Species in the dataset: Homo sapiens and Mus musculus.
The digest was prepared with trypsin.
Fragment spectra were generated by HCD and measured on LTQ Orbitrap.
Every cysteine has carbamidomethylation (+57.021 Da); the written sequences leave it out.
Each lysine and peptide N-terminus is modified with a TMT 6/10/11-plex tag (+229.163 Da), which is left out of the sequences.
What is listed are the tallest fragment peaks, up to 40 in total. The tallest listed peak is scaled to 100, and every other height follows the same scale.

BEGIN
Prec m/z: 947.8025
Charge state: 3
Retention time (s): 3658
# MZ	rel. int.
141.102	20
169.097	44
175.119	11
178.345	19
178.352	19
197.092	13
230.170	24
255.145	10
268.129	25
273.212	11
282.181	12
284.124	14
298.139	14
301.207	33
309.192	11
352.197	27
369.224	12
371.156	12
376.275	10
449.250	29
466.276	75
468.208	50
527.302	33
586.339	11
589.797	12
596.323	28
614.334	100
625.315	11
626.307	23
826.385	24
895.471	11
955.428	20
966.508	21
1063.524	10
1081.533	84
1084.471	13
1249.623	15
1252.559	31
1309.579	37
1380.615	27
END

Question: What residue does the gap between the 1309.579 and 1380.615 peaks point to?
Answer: The difference is 71.036, which corresponds to alanine (A), residue mass 71.037.

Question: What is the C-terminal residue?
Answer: R, that is, arginine.

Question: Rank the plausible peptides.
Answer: APESPPSADPALVAGPAEEAECPPPR (confidence 99%)

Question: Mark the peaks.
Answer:
m/z 141.102: internal PA-CO
m/z 169.097: internal PA
m/z 175.119: y1
m/z 230.170: intact tag
m/z 255.145: y2-NH3
m/z 273.212: a1
m/z 282.181: internal PAL
m/z 284.124: internal ADP
m/z 298.139: internal PAE
m/z 301.207: b1
m/z 352.197: y3-NH3
m/z 369.224: y3
m/z 371.156: internal PSAD
m/z 449.250: y4-NH3
m/z 466.276: y4
m/z 468.208: internal PPSAD
m/z 527.302: b3
m/z 586.339: a4
m/z 596.323: b4-H2O
m/z 614.334: b4
m/z 626.307: y5
m/z 826.385: y7
m/z 895.471: b7
m/z 955.428: y8
m/z 966.508: b8
m/z 1063.524: b9-H2O
m/z 1081.533: b9
m/z 1084.471: y9
m/z 1249.623: b11
m/z 1252.559: y11
m/z 1309.579: y12
m/z 1380.615: y13

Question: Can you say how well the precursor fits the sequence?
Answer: Calculation gives m/z 947.8024, hence an error of +0.1 ppm.

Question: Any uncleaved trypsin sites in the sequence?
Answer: No missed cleavages.